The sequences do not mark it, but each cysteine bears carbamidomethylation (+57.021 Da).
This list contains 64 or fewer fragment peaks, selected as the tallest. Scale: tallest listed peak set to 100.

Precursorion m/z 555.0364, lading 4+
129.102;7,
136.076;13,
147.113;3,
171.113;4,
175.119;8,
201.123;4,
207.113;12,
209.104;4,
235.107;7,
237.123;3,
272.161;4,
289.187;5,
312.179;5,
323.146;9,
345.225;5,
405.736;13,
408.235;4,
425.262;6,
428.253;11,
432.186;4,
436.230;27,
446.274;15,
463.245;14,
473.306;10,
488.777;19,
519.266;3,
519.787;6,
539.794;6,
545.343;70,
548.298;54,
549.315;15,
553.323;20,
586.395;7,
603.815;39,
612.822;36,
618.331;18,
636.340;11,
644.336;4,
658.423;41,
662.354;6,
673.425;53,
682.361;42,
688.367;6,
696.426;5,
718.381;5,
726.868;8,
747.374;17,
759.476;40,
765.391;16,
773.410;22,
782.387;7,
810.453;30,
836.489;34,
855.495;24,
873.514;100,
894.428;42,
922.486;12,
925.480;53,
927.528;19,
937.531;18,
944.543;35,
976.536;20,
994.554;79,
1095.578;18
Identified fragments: 171.11: internal GL, 175.12: y1, 201.12: internal LS, 209.10: b2, 312.18: y2, 323.15: b3, 405.74: y6^2+, 408.24: y3-17, 425.26: y3, 428.25: internal NLLS, 436.23: b4, 463.25: y7^2+, 519.79: y8^2+, 539.79: y9-17^2+, 548.30: y9^2+, 549.32: b5, 553.32: y4, 603.82: y10-18^2+, 612.82: y10^2+, 618.33: b6-18, 636.34: b6, 662.35: y11^2+, 682.36: y5, 726.87: y12^2+, 747.37: b7-18, 765.39: b7, 782.39: y13-18^2+, 810.45: y6, 894.43: b8, 925.48: y7, 1095.58: y9
Sequence: AHNLLSEEVEGLDKEQIHR - 99%
Modifications: none | Formula: C94H153N29O33 | Monoisotopic mass: 2216.1186 Da | Mass error: -0.9 ppm | Backbone bonds with an ion: 17 of 18 | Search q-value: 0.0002 | From protein: Small ribosomal subunit protein uS9c (PPAR00522_LOCUS11682, A0A7S0V1V1) | Order taken from the database: A1-H2

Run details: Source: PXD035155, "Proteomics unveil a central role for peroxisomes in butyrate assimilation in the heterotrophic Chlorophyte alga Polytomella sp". The sample under study is from Polytomella sp. SAG 198.80. Sample details: strain: SAG 198.80; material: cells; medium: HAP medium with acetate (1 gC/L); time: exponential growth phase. The proteins underwent trypsin digestion. The mass spectrometer was Q Exactive HF.